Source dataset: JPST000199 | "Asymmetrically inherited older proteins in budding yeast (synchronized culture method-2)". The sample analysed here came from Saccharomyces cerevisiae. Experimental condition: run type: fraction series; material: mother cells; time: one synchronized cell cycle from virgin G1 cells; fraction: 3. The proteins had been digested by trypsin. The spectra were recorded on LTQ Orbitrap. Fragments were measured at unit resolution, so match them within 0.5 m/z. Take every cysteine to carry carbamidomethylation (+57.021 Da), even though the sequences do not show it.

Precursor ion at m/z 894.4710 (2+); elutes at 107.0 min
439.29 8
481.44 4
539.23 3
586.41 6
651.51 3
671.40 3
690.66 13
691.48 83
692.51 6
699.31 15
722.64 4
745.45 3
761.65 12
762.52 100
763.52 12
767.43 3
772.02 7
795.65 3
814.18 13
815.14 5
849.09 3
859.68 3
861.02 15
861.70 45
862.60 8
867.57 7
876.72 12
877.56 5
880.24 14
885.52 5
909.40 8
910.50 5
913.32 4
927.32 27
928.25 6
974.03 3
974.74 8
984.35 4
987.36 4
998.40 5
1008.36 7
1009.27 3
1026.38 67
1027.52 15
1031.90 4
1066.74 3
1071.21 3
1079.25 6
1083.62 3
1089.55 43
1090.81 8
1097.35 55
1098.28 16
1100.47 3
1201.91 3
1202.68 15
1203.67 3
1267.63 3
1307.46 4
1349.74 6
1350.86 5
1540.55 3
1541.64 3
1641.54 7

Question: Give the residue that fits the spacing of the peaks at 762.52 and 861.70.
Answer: The observed gap, 99.18, agrees with the residue mass of valine (V), 99.07.

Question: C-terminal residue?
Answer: Lysine, symbol K.

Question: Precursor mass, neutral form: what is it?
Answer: Result 1786.927 Da; calc: (m/z − 1.00728) × 2.

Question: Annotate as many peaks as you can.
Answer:
mz,ion
481.44,y4+
691.48,y6+
762.52,y7+
861.70,y8+
974.74,y9+
1089.55,y10+
1202.68,y11+
1349.74,y12+
439.29,b3+
699.31,b5+
814.18,b6+
927.32,b7+
1026.38,b8+
1097.35,b9+
1307.46,b11+
745.45,y7-NH3+
909.40,b7-H2O+
1008.36,b8-H2O+
671.40,a5+
998.40,a8+
885.52,precursor-H2O++
692.51,y6+ M+1
763.52,y7+ M+1
815.14,b6+ M+1
862.60,y8+ M+1
910.50,b7-H2O+ M+1
928.25,b7+ M+1
1009.27,b8-H2O+ M+1
1027.52,b8+ M+1
1098.28,b9+ M+1
1203.67,y11+ M+1
1350.86,y12+ M+1

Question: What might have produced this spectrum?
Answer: CDYFIDIVAPINLTK[Label:13C(6)] [high]

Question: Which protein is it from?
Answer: Alpha-1,2-mannosyltransferase ALG9 (ALG9, P53868), residues 468 to 482.

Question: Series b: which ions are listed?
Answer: b3, b5, b6, b7, b8, b9 and b11.

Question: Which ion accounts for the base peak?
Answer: m/z 762.52 = y7+; the last 7 residues (APINLTK), charge 1+.